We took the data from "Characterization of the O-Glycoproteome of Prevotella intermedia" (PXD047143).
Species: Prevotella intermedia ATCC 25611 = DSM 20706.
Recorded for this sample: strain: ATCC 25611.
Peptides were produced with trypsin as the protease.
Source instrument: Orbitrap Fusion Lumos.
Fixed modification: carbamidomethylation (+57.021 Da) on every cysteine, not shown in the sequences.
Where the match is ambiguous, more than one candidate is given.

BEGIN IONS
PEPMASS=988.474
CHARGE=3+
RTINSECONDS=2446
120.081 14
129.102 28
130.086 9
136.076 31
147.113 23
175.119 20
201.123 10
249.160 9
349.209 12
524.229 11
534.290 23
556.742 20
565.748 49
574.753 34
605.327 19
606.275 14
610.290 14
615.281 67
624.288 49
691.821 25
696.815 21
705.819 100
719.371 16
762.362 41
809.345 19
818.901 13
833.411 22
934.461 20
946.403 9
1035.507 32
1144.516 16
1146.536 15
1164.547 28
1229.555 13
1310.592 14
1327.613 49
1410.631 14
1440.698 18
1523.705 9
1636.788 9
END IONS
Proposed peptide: (+42.01)-NTADHEVHTTVYLIYETTNNAGQTTK (prob. 0.55)
Ion assignments: 129.102 y1-18, 130.086 y1-17, 136.076 imm(Y), 147.113 y1, 201.123 internal-TV, 349.209 y3, 524.229 b9^2+, 534.290 y5, 565.748 b10-18^2+, 574.753 b10^2+, 605.327 y6, 615.281 b11-18^2+, 624.288 b11^2+, 696.815 b12-18^2+, 705.819 b12^2+, 719.371 y7, 762.362 b13^2+, 809.345 b7, 818.901 b14^2+, 833.411 y8, 934.461 y9, 946.403 b8, 1035.507 y10, 1146.536 y11-18, 1164.547 y11, 1229.555 b11-18, 1310.592 y12-17, 1327.613 y12, 1410.631 b12, 1440.698 y13, 1523.705 b13, 1636.788 b14